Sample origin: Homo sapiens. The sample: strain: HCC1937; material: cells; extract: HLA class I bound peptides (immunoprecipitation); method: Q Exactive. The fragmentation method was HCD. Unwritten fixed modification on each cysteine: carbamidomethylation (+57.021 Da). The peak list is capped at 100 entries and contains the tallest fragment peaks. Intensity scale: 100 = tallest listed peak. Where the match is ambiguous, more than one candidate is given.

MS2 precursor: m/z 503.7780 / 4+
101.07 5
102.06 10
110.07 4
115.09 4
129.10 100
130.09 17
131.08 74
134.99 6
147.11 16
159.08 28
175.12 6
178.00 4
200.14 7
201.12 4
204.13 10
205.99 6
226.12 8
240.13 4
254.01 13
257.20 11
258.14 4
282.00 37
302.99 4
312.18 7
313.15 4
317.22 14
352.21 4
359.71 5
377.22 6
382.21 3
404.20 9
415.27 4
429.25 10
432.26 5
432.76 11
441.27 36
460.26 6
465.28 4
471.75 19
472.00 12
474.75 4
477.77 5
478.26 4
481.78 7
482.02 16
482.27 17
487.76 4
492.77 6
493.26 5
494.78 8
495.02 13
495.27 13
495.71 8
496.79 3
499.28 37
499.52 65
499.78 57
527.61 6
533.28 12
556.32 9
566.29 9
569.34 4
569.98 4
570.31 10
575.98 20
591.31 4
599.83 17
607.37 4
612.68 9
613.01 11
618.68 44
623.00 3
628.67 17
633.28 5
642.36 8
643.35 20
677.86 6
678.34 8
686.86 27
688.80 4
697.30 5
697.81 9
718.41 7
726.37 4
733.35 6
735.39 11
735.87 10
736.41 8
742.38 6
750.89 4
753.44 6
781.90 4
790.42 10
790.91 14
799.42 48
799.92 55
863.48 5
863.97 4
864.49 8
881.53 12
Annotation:
101.07,Imm-Q
102.06,Imm-E
129.10,y1-H2O
130.09,y1-NH3
131.08,a2
147.11,y1
159.08,b2
200.14,int AK
226.12,int PQ
257.20,int KK
258.14,y2-NH3
312.18,b6-NH3 2+
313.15,int PQS
415.27,b4
429.25,y4
432.76,y8-NH3 2+
441.27,y8 2+
482.02,y18 4+
482.27,y18 4+ isotope
496.79,y9-H2O 2+
499.28,p-H2O 4+
499.52,p-NH3 4+
499.78,p-NH3 4+ isotope
533.28,y15 3+
556.32,y10 2+
566.29,b11 2+
575.98,y16 3+
599.83,y11 2+
607.37,int PARKPG
618.68,y17 3+
642.36,y18 3+
643.35,y12 2+
677.86,y13-H2O 2+
686.86,y13 2+
742.38,y14-NH3 2+
750.89,y14 2+
790.91,y15-NH3 2+
799.42,y15 2+
799.92,y15 2+ isotope
881.53,y8
Leading candidate: SAKKPQSSSTEPARKPGQK
Est. probability: 99%
Not ruled out: none close
Modifications: none
Formula: C84H146N28O29
Calculated monoisotopic mass: 2011.0811 Da
Error: +0.9 ppm
Cleavages seen: 12 of 18
Observed mass: 2011.083 Da
Residues whose order the peaks leave open: T10-E11, P12-K15, P16-Q18